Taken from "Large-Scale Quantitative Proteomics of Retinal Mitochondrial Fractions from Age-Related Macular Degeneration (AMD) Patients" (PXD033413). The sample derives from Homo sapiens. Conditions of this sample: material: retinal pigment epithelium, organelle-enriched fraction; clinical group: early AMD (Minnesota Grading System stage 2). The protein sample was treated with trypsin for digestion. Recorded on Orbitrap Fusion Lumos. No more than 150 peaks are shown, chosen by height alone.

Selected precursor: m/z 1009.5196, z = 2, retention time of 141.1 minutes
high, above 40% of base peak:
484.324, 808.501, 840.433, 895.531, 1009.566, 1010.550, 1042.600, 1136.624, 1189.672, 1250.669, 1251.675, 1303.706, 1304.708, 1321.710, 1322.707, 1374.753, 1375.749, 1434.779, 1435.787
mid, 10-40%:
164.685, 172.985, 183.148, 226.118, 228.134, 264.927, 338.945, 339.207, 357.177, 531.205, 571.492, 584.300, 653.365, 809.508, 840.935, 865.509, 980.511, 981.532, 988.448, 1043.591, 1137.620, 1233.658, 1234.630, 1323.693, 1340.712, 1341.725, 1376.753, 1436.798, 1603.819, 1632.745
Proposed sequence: ATENDIANFFSPLNPIRV
Match confidence: 90%
Modifications: none; Molecular formula: C91H140N24O28; Share of listed intensity explained: 33%; Bonds covered: 8 of 17; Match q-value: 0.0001; Protein match: Heterogeneous nuclear ribonucleoprotein H3 (HNRNPH3, P31942); Location: 206-223; Observed mass: 2017.025 Da; Termini: one end was not made by the enzyme; Order taken from the database: A1-D5, P12-N14, P15-V18
What each peak is:
m/z 484.324: y4
m/z 531.205: b5
m/z 808.501: y7
m/z 809.508: y7+i
m/z 895.531: y8
m/z 1042.600: y9
m/z 1189.672: y10
m/z 1303.706: y11
m/z 1304.708: y11+i
m/z 1374.753: y12
m/z 1375.749: y12+i
m/z 1376.753: y12+2i